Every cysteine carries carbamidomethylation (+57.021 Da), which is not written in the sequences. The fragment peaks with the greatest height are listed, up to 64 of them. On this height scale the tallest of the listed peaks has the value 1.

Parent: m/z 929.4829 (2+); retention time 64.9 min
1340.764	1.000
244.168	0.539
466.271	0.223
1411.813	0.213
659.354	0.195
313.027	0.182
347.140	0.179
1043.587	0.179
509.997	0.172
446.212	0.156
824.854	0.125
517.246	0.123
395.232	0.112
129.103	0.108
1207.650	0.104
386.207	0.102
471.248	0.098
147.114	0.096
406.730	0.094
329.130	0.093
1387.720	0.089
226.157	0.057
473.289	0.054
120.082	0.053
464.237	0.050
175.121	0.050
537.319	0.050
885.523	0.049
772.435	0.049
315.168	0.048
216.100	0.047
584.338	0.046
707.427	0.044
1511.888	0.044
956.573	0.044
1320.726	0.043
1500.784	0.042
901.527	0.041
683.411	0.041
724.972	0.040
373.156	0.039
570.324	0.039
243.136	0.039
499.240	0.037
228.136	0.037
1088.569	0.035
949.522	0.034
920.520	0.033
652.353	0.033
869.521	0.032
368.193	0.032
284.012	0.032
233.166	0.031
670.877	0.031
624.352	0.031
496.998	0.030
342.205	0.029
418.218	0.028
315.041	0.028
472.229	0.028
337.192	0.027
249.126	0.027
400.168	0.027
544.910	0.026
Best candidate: MSQVAPSLSALIGEAVGAR picked at isotope +1
ID confidence: 0.90
Matched intensity: 47%; Cleavages seen: 10 of 18; Protein match: Nucleolar protein 56 (NOP56, O00567); Neutral mass: 1856.951 Da (M+1 peak); Stretches of unproven order: M1-Q3, P6-L8, G13-E14, A15-A18
Fragment annotation:
175.121 y1
216.100 int SQ
228.136 int QV
315.168 int SQV
329.130 b3-H2O
347.140 b3
386.207 int SQVA
418.218 a4
446.212 b4
473.289 y5
499.240 b5-H2O
517.246 b5
570.324 y12-NH3++
659.354 y7
670.877 y14++
772.435 y8
885.523 y9
956.573 y10
1043.587 y11
1340.764 y14
1411.813 y15

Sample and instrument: The analysed material came from Homo sapiens. Protease used: trypsin. Precursor fragmentation: HCD.